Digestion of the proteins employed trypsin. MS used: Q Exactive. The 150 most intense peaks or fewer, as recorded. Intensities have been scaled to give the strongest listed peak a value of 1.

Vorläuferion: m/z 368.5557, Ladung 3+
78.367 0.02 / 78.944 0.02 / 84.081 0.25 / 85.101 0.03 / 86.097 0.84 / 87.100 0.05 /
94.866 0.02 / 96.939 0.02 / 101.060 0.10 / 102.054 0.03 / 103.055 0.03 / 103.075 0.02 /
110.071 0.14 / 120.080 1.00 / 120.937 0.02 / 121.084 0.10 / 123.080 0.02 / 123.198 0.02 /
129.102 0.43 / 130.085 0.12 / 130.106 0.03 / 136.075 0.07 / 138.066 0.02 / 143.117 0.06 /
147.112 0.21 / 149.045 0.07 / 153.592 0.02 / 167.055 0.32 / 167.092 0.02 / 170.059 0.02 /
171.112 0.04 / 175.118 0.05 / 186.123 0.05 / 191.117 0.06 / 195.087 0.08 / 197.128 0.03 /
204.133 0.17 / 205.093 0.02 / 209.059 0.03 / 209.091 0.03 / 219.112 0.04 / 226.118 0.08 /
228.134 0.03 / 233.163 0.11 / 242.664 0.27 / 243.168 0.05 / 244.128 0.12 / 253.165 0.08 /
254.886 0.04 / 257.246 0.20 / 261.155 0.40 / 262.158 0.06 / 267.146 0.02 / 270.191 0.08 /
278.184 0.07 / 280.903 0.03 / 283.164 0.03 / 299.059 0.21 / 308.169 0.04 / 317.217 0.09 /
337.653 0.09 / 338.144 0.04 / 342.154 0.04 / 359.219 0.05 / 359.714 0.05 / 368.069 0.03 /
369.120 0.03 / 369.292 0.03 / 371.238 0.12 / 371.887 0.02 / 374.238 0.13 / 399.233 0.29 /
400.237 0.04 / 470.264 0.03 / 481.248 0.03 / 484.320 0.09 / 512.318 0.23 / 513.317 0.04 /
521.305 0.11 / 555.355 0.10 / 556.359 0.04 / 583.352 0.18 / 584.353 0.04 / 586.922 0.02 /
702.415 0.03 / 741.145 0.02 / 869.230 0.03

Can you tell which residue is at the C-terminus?
Lysine, K.

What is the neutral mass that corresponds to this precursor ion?
Applying (m/z − 1.00728) × 3 yields 1102.645 Da.

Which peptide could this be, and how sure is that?
LRELAFLNK (almost certain)

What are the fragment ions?
immonium K-NH3 at 84.081, immonium L/I at 86.097, immonium L/I iso1 at 87.100, immonium E at 102.054, immonium F at 120.080, immonium F iso1 at 121.084, y1-H2O at 129.102, y1-NH3 at 130.085, y1-H2O iso1 at 130.106, y1 at 147.112, b3-H2O²⁺ at 191.117, internal AF at 219.112, internal LN at 228.134, y2-NH3 at 244.128, b2-NH3 at 253.165, y2 at 261.155, y2 iso1 at 262.158, b2 at 270.191, a3 at 371.238, y3 at 374.238, b3 at 399.233, b3 iso1 at 400.237, a4 at 484.320, b4 at 512.318, b4 iso1 at 513.317, y4 at 521.305, a5 at 555.355, a5 iso1 at 556.359, b5 at 583.352, b5 iso1 at 584.353

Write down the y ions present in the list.
y1, y2, y3 and y4.

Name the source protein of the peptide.
DNA gyrase subunit B (gyrB, A0A0K2G792), residues 199 to 207.

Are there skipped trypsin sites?
The sequence shows 1: after R2.